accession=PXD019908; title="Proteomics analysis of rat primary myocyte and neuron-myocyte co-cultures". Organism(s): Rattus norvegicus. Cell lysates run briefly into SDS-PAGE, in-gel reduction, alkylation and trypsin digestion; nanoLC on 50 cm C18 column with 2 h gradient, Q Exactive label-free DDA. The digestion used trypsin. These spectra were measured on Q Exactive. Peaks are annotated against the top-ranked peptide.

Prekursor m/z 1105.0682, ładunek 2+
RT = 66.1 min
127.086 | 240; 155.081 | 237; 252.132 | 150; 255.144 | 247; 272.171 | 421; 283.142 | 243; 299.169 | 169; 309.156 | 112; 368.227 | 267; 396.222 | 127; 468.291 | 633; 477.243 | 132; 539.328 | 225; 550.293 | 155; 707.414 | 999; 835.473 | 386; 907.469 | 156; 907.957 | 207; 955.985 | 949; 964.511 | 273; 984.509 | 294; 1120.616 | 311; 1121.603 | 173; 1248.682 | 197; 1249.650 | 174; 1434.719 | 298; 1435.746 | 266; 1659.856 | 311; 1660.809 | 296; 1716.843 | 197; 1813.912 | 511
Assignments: 272.17 (y2), 468.29 (y4), 539.33 (y5), 707.41 (y7), 835.47 (y9), 964.51 (y10), 1120.62 (y12), 1248.68 (y13), 1434.72 (y15), 1659.86 (y17), 1716.84 (y18), 1813.91 (y19), 907.47 (y19++), 955.99 (y20++), 984.51 (y21++), 299.17 (b4), 396.22 (b5), 550.29 (b7), 255.14 (y2-NH3), 368.23 (a5), 127.09 (internal GP-CO), 155.08 (internal GP), 252.13 (internal GPP), 309.16 (internal GPPG), 477.24 (internal PPGPQ)
Call: GAIGPPGPQGEQGVEGAPAAPVPR 99%
Mods: none
Molecular formula: C96H153N29O31
Calculated monoisotopic mass: 2208.1287 Da
Cleavages seen: 14 of 23
Protein: Elastin microfibril interfacer 1 (Emilin1, A0A8I6AGS7)
Protein's organism: Rattus norvegicus